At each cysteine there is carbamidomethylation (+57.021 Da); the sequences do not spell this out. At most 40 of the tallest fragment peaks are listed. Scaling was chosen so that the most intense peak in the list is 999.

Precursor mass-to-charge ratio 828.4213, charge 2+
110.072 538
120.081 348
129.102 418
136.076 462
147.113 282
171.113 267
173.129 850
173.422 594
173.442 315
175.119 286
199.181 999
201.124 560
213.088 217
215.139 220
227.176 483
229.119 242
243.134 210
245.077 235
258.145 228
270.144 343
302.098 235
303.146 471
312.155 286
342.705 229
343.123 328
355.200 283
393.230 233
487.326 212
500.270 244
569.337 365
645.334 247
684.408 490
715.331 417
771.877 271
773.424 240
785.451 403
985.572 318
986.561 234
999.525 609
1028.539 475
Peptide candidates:
1. LLGEDEPEKLQTHF (prob. 85%)
PTMs: none | Monoisotopic mass: 1654.8203 Da | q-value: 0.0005 | Specificity: one end was not made by the enzyme
Ions assigned:
110.072 → immonium H
120.081 → immonium F
199.181 → a2
227.176 → b2
302.098 → internal GED
303.146 → y2
355.200 → internal PEK
500.270 → y8²⁺
645.334 → y5
715.331 → y12²⁺
771.877 → y13²⁺
773.424 → y6
999.525 → y8

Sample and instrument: The sample was taken from Arabidopsis thaliana. Experimental condition: strain: T87 cell line; material: cultured cells; genotype: stably expressing 3xFLAG-10xHis-NRPE1 and GFP; extract: anti-FLAG affinity purified Pol V complex; medium: JPL3 medium. Enzyme used for proteolysis: trypsin. Instrument used: Q Exactive. Fragmentation used: HCD.